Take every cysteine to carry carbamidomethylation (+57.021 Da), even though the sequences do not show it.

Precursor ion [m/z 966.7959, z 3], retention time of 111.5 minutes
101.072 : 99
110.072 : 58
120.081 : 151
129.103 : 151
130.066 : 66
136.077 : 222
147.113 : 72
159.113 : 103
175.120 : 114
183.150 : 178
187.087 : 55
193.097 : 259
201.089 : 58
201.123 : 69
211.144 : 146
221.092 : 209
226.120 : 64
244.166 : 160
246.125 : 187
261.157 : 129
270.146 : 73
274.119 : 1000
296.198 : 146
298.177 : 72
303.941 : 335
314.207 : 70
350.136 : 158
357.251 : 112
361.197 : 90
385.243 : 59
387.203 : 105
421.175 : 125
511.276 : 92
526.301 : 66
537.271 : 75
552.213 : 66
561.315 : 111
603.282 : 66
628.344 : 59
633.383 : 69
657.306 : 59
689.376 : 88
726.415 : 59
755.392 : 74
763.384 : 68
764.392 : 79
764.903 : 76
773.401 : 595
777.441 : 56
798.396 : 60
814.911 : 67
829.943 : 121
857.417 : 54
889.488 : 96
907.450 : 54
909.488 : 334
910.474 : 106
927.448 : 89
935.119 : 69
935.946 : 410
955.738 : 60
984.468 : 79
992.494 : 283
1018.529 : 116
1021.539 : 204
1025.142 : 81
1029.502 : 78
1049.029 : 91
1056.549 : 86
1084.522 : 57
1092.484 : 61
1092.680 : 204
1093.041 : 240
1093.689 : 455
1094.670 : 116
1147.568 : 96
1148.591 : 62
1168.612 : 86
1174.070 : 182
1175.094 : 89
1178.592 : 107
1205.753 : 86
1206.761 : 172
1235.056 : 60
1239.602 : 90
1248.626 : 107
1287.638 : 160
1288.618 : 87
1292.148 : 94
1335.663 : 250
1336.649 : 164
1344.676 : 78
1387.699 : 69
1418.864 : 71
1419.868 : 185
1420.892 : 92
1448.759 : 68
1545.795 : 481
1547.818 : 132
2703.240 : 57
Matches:
1. GYEAMYSLLGNANGAVCAFPFKFENK (high)
Modifications: only the fixed ones | Error: +4.9 ppm | Share of listed intensity explained: 27% | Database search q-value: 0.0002 | From protein: Macrophage mannose receptor 1 (Mrc1, Q61830) | Residues the ladder does not order: G1-Y2, Y6-S7, N11-A12, N13-V16, C17-A18, P20-K22, F23-E24
Annotation: 120.08 = imm. F, 129.10 = y(1)-H2O, 136.08 = imm. Y, 147.11 = y(1), 187.09 = y(3)-NH3²⁺, 193.10 = a(2), 221.09 = b(2), 261.16 = y(2), 350.14 = b(3), 421.18 = b(4), 537.27 = y(4), 552.21 = b(5), 763.38 = PFKFEN internal, 814.91 = y(14)²⁺, 907.45 = y(16)²⁺, 909.49 = y(7), 927.45 = y(17)-NH3²⁺, 935.95 = y(17)²⁺, 992.49 = y(18)²⁺, 1049.03 = y(19)²⁺, 1056.55 = y(8), 1174.07 = y(21)²⁺, 1239.60 = y(22)²⁺, 1287.64 = y(10)
Likely co-fragmented peptide: VTIAQGGVLPNIQAVLLPK, 2+, precursor 966.09. Ions: 201.12 = b(2), 244.17 = y(2), 314.21 = b(3), 357.25 = y(3), 385.24 = b(4), 726.42 = b(8), 1092.68 = y(10)

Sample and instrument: Biological source: Mus musculus. Recorded for this sample: genotype: wild type; health: healthy. Protease used: trypsin. The instrument was Q Exactive HF-X, and the fragmentation method was HCD.